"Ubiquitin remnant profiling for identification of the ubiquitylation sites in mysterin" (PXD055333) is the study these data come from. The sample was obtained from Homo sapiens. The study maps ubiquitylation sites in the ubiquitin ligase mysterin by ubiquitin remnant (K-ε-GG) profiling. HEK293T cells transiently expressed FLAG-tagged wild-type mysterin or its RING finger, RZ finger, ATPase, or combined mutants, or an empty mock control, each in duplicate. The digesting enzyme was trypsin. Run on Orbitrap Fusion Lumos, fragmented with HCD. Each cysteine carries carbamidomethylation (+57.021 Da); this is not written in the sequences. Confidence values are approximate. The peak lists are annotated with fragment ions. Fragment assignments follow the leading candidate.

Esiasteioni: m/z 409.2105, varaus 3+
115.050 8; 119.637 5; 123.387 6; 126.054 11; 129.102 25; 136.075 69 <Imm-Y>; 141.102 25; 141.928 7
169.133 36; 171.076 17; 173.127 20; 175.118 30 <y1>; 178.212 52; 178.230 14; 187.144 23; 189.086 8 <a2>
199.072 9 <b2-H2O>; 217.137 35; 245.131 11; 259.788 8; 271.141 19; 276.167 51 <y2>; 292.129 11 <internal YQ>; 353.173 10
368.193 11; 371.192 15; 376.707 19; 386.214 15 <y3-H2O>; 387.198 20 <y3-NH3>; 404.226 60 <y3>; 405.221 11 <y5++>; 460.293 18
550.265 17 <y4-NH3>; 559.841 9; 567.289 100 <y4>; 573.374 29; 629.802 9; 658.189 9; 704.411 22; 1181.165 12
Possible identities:
1. ESSLK[+114.0429]YQTR (prob. 0.99)
Mods: a diglycine remnant of ubiquitin on K5; Formula: C51H84N16O19; Error: -0.2 ppm; Intensity explained: 45%; From protein: Mitotic checkpoint protein BUB3 (BUB3, O43684); Residues: 175-183; Species: Homo sapiens; Measured neutral mass: 1224.610 Da; Order not shown by the fragments: E1-L4